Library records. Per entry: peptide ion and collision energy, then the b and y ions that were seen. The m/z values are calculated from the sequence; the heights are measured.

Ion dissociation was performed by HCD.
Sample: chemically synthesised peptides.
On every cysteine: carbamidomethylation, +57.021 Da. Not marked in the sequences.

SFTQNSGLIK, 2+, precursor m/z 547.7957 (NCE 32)
147.1128 21 y1
235.1077 37 b2
260.1969 13 y2
336.1554 5 b3
373.2809 5 y3
380.2216 6 y7^2+
430.3024 11 y4
430.7455 9 y8^2+
504.2797 2 y9^2+
517.3344 18 y5
631.3774 57 y6
759.4359 29 y7
860.4836 100 y8

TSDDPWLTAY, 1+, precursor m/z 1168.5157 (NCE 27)
189.0870 1 b2
253.1183 2 y2
354.1660 1 y3
419.1409 13 b4
467.2500 3 y4
516.1936 17 b5
653.3293 1 y5
702.2729 54 b6
750.3821 31 y6
815.3570 100 b7
865.4091 2 y7
916.4047 47 b8
987.4418 30 b9

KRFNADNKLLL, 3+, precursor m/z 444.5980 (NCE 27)
132.1019 54 y1
245.1860 31 y2
273.6610 2 b4^2+
285.2033 1 b2
309.1795 4 b5^2+
366.6930 16 b6^2+
423.7145 4 b7^2+
486.3650 4 y4
487.7620 51 b8^2+
524.2953 1 y9^2+
544.3040 100 b9^2+
546.3147 5 b4
600.4079 11 y5
600.8460 59 b10^2+
602.3458 7 y10^2+
617.3518 4 b5
715.4349 6 y6
732.3787 7 b6
786.4720 2 y7
846.4217 10 b7
974.5167 2 b8

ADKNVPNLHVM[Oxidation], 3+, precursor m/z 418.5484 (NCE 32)
166.0532 93 y1
187.0713 11 b2
265.1216 31 y2
315.1663 27 b3
363.6838 46 y6^2+
402.1806 57 y3
429.2092 100 b4
515.2646 34 y4
528.2776 76 b5
629.3076 60 y5
726.3604 89 y6
825.4287 9 y7

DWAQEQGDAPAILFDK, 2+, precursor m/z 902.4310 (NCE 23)
147.1128 6 y1
262.1397 26 y2
302.1135 52 b2
373.1506 38 b3
409.2082 54 y3
501.2092 34 b4
522.2922 83 y4
587.8088 2 y11^2+
630.2518 51 b5
635.3763 15 y5
652.3301 5 y12^2+
706.4134 3 y6
716.3594 38 y13^2+
751.8779 49 y14^2+
758.3104 25 b6
803.4662 70 y7
815.3318 9 b7
844.9175 4 y15^2+
874.5033 41 y8
930.3588 11 b8
989.5302 20 y9
1001.3959 29 b9
1046.5516 100 y10
1169.4858 7 b11
1174.6102 58 y11
1282.5698 18 b12
1303.6528 56 y12
1395.6539 10 b13
1431.7114 13 y13
1502.7485 7 y14
1542.7223 4 b14

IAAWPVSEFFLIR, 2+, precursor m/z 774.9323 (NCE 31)
175.1190 6 y1
185.1284 23 b2
256.1656 26 b3
288.2030 1 y2
401.2871 1 y3
442.2449 6 b4
539.2977 1 b5
548.3555 2 y4
554.3135 12 y9^2+
647.3531 5 y10^2+
695.4239 7 y5
824.4665 6 y6
911.4985 16 y7
1010.5670 9 y8
1107.6198 100 y9
1293.6990 4 y10
1364.7361 4 y11
1435.7732 1 y12

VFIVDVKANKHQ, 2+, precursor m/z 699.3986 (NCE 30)
147.0764 82 y1
247.1441 100 b2
284.1353 40 y2
360.2282 48 b3
412.2303 5 y3
412.7405 9 y7^2+
470.2540 14 y8^2+
519.7881 32 y9^2+
526.2732 14 y4
574.3235 18 b5
576.3302 45 y10^2+
597.3104 23 y5
626.3641 13 b11^2+
649.8644 31 y11^2+
725.4053 29 y6
824.4737 24 y7
872.5240 9 b8
939.5007 50 y8
986.5670 8 b9
1038.5691 37 y9
1114.6619 9 b10
1151.6531 20 y10

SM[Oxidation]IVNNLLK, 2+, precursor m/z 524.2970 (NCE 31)
147.1128 14 y1
235.0747 78 b2
260.1969 12 y2
348.1588 18 b3
373.2809 4 y3
447.2272 2 b4
480.7810 3 y8^2+
487.3239 6 y4
601.3668 29 y5
675.3130 3 b6
700.4352 61 y6
788.3971 2 b7
813.5193 100 y7